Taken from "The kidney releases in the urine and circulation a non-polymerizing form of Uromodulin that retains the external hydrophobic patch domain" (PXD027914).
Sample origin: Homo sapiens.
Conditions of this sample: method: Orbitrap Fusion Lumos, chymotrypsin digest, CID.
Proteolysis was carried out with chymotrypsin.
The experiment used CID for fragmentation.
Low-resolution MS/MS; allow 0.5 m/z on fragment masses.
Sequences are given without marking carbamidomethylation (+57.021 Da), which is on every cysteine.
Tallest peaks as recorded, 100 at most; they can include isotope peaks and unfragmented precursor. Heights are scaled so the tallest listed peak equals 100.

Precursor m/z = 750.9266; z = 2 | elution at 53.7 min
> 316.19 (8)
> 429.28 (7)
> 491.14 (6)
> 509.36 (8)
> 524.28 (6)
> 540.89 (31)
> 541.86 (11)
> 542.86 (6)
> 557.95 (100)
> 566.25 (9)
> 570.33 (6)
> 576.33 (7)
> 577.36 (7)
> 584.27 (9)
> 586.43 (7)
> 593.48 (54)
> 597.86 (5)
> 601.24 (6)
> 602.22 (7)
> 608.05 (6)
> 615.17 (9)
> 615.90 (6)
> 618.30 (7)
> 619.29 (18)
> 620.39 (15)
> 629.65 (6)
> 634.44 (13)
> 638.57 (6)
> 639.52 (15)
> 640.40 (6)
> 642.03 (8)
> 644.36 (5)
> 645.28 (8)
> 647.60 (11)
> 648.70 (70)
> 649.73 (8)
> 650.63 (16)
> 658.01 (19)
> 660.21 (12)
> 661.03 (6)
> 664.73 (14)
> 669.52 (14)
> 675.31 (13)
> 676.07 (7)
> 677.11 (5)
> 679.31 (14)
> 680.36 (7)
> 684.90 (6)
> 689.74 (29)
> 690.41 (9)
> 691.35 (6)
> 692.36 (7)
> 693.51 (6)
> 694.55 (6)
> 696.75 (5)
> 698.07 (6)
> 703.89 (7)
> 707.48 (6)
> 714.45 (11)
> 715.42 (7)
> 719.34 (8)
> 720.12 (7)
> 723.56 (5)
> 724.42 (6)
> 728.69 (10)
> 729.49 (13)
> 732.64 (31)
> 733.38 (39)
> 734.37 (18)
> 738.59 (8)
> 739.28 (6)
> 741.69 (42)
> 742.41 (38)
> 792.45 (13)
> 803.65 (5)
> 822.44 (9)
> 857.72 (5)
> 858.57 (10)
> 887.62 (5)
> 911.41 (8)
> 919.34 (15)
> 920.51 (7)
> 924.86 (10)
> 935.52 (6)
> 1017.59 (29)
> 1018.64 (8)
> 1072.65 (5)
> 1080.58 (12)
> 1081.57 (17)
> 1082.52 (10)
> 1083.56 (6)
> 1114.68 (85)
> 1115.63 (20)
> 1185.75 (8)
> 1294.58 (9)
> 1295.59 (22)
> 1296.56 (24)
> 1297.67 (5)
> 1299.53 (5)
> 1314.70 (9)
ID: SVEAPPKILVERY [confident]
Modifications: none; Mass error: +2.6 ppm; Intensity explained: 33%; Bond coverage: 7 of 12; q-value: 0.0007; Protein: IST1 homolog (IST1, P53990); Neutral mass: 1499.839 Da; Stretches of unproven order: S1-V2, P6-K7, V10-Y13
Fragment annotation: y4 at 566.25 | y5 at 679.31 | y6 at 792.45 | y8 at 1017.59 | y9 at 1114.68 | y9^2 at 557.95 | y10 at 1185.75 | y10^2 at 593.48 | y11 at 1314.70 | y11^2 at 658.01 | b3 at 316.19 | b8 at 822.44 | b9 at 935.52 | b7-NH3 at 692.36 | prec-H2O^2 at 741.69 | y5 13C at 680.36 | y8 13C at 1018.64 | y9 13C at 1115.63